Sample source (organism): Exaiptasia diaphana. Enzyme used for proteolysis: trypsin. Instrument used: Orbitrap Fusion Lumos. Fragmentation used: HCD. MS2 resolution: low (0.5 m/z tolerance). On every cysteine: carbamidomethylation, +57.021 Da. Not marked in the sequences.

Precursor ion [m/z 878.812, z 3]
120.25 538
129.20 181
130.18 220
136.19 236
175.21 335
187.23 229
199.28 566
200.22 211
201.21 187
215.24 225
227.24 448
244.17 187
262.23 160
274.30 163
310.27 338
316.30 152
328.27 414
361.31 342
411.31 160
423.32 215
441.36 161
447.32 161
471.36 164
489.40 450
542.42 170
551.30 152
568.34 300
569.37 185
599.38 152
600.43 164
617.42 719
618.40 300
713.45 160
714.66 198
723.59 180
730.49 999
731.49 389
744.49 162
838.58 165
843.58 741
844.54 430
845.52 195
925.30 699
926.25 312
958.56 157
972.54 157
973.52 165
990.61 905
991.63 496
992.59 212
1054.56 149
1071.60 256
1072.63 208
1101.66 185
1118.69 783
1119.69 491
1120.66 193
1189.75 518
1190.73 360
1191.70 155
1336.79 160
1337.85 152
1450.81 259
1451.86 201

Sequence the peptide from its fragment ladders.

Precursor m/z 878.812 at 3+ works out to 2633.414 Da neutral mass.

y ladder (C-terminus first), start = water + proton (19.018):
y1 175.21: +156.19 = R
y2 274.30: +99.09 = V
y3 361.31: +87.01 = S
y4 489.40: +128.09 = K/Q
y5 617.42: +128.02 = K/Q
y6 730.49: +113.07 = L/I
y7 843.58: +113.09 = L/I
y8 990.61: +147.03 = F
y9 1118.69: +128.08 = K/Q
y10 1189.75: +71.06 = A
y11 1336.79: +147.04 = F
y12 1450.81: +114.02 = N
Remainder from the last y ion to MH+: 1183.61 = residues left unassigned

In the b series, reading runs from the N-terminus and begins at a proton (1.007):
b2 227.24: +226.23 = a gap that could be E + P, or L/I + L/I
b3 328.27: +101.03 = T
b4 441.36: +113.09 = L/I
b5 542.42: +101.06 = T
b 1071.60: +529.18 = residues left unassigned

The complement of y 1450.81 lies 113.02 from b 1071.60: L/I

These singly charged ions give only part of the sequence: <gap 226.23>TLT<gap 529.18>LNFA(K/Q)FLL(K/Q)(K/Q)SVR. L stands for leucine or isoleucine, which have the same mass.

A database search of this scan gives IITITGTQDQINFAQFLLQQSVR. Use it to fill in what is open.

II weighs 226.168, for the gap of 226.23.
GTQDQ weighs 529.213, for the gap of 529.18.
Calculated mass 2633.418 Da; observed 2633.414 Da.

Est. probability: 99%
Annotated peaks:
120.25: imm. F
175.21: y1
199.28: a2
227.24: b2
274.30: y2
310.27: b3-18
328.27: b3
361.31: y3
423.32: b4-18
441.36: b4
471.36: y4-18
489.40: y4
542.42: b5
599.38: b6 or y5-18
600.43: y5-17
617.42: y5
618.40: y5 13C
713.45: y6-17
714.66: b13-18^2
723.59: b13^2
730.49: y6
731.49: y6 13C
843.58: y7
844.54: y7 13C
972.54: y8-18
973.52: y8-17
990.61: y8
991.63: y8 13C
1054.56: b10-17
1071.60: b10
1072.63: b10 13C
1101.66: y9-17
1118.69: y9
1119.69: y9 13C
1189.75: y10
1190.73: y10 13C
1336.79: y11
1337.85: y11 13C
1450.81: y12
1451.86: y12 13C